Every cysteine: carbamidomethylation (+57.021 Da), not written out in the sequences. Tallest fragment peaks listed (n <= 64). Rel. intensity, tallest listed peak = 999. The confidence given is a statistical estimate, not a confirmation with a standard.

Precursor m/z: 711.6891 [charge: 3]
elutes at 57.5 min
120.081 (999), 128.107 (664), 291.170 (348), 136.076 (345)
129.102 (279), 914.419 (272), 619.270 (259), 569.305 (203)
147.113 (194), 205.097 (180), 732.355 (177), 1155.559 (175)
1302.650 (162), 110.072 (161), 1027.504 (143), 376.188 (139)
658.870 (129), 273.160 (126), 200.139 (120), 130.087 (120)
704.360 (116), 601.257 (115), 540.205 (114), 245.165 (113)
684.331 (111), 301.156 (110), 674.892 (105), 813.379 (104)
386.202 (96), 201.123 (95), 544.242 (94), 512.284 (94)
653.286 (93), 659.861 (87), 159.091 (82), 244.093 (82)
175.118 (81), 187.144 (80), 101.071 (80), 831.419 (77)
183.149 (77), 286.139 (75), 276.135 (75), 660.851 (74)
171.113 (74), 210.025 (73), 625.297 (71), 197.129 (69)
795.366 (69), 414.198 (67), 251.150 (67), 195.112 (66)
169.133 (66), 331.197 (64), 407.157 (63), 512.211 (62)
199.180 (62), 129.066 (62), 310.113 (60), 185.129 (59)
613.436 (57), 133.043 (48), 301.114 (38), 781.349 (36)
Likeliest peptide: [Acetyl]-LYGADGLVFGALTEDGHIDK (confidence 0.99)
PTMs: acetylation on the N-terminus; Bonds covered: 12 of 19; Taxon: Homo sapiens; Order not fixed by the main ion series: L1-G3, A4-G6, G10-A11, H17-D19
Ion assignments:
101.071 int(GA-CO)
110.072 imm(H)
120.081 imm(F)
128.107 a(1)
129.066 int(GA)
129.102 y(1)-H2O
130.087 y(1)-NH3
136.076 imm(Y)
147.113 y(1)
171.113 int(GL)
185.129 int(AL)
205.097 int(FG)
244.093 int(GAD)
251.150 int(HI)
276.135 int(FGA)
286.139 int(DGL)
291.170 a(2)
301.114 int(GADG)
301.156 b(2)-H2O
310.113 int(DGH)
376.188 b(3)
407.157 int(YGAD)
512.284 y(4)
544.242 b(5)-H2O
569.305 y(5)
601.257 b(6)-H2O
619.270 b(6)
684.331 y(6)
704.360 a(7)
732.355 b(7)
795.366 y(7)-H2O
813.379 y(7)
831.419 b(8)
914.419 y(8)
1027.504 y(9)
1155.559 y(11)
1302.650 y(12)

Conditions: Species sampled: Homo sapiens. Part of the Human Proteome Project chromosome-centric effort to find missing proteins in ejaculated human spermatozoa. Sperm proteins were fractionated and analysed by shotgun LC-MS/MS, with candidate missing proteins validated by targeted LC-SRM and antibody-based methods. Experimental condition: material: ejaculated spermatozoa. The proteins were cleaved with trypsin. The data were collected using HCD fragmentation.